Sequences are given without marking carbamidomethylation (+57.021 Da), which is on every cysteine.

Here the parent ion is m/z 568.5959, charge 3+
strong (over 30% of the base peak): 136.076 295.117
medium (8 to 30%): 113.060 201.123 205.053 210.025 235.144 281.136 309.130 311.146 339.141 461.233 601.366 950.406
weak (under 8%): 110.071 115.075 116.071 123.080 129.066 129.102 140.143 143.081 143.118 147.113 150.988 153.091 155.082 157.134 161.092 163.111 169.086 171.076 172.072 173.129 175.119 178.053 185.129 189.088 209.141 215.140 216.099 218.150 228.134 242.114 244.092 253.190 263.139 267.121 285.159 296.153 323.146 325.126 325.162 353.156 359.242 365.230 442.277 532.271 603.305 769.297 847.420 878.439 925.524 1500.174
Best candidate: STADYYEATVAAGADAK (very likely)
PTMs: none | Theoretical neutral mass: 1702.7686 Da | Precursor mass error: -1.6 ppm | Intensity explained: 22% | Bond coverage: 6 of 16
Marked peaks: 147.113 is y1; 218.150 is y2; 461.233 is y5; 532.271 is y6; 603.305 is y7; 189.088 is b2; 129.102 is y1-H2O; 201.123 is y2-NH3; 171.076 is b2-H2O; 242.114 is b3-H2O; 161.092 is a2; 244.092 is GAD internal; 136.076 is Imm-Y

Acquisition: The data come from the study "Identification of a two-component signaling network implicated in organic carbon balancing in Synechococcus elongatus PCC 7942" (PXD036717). The sample originates from Synechococcus elongatus PCC 7942 = FACHB-805. Experimental condition: strain: PCC 7942; material: cells; genotype: sucrose export strain (CscB-SPS); extract: streptavidin-enriched biotinylated proteins; comparison: RpaA-APEX2 bait versus parent strain without fusion. Enzymatic digestion was performed using trypsin. Tandem mass spectra were obtained on Q Exactive. Multiply charged fragments may be listed at their singly charged m/z, since the data were charge-deconvoluted.